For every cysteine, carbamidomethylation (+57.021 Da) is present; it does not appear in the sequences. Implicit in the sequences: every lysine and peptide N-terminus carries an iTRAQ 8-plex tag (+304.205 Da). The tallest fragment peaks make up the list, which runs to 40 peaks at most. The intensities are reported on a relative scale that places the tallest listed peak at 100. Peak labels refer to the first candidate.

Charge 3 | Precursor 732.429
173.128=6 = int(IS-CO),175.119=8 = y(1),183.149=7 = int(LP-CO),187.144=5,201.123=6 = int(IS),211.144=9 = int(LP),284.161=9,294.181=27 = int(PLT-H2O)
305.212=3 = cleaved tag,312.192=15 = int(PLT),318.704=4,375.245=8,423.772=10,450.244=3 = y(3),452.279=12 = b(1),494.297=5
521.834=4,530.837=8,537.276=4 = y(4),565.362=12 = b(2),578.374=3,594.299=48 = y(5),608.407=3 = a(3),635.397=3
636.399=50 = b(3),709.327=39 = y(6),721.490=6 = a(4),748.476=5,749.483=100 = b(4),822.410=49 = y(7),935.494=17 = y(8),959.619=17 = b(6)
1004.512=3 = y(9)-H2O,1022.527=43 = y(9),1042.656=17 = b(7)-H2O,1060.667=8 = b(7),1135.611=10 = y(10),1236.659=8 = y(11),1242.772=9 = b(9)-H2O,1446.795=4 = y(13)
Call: FLALPLTISILDGSFQR (prob. 99%)
Molecular formula: C96[13C]7H167N24[15N]O27
Intensity explained: 90%
From protein: Uncharacterized protein (PTTT1_LOCUS44620, A0A8J9X8T6)
Taxon: Phaeodactylum tricornutum
Neutral mass: 2194.265 Da

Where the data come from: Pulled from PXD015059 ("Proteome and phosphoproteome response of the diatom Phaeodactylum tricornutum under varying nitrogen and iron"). Species sampled: Phaeodactylum tricornutum. Experimental condition: material: cells. Digestion: trypsin. Mass spectrometer: LTQ Orbitrap Velos.